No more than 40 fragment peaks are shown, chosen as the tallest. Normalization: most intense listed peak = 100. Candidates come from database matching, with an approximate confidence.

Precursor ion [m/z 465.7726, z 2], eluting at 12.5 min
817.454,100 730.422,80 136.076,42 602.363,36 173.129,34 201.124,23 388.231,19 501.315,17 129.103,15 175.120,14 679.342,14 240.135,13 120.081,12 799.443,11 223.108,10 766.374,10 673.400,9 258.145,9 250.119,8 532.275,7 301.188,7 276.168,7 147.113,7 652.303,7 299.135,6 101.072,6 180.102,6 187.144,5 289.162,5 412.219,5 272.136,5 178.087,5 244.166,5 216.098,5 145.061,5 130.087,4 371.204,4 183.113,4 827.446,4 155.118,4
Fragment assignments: 175.12 [y1+], 289.16 [y2+], 388.23 [y3+], 501.32 [y4+], 602.36 [y5+], 673.40 [y6+], 730.42 [y7+], 817.45 [y8+], 201.12 [b2+], 258.15 [b3+], 272.14 [y2-NH3+], 371.20 [y3-NH3+], 799.44 [y8-H2O+], 183.11 [b2-H2O+], 240.14 [b3-H2O+], 412.22 [b5-H2O+], 173.13 [a2+], 145.06 [int. SG], 216.10 [int. SGA]
First choice: ISGATIVNR - near certain, 99%
Modifications: none; Formula: C39H71N13O13; Backbone bonds with an ion: 8 of 8; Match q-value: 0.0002; Protein: T-complex protein 1 subunit gamma (PF3D7_1229500, Q8I5C4); Residues: 328-336; Protein's organism: Plasmodium falciparum; Residues the ladder does not order: none

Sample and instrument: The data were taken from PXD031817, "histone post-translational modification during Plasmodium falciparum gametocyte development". Species sampled: Plasmodium falciparum 3D7. Sample details: strain: 3D7; material: gametocytes; extract: acid-extracted histones, in-gel digest. Cleaved with trypsin. Recorded on Q Exactive Plus.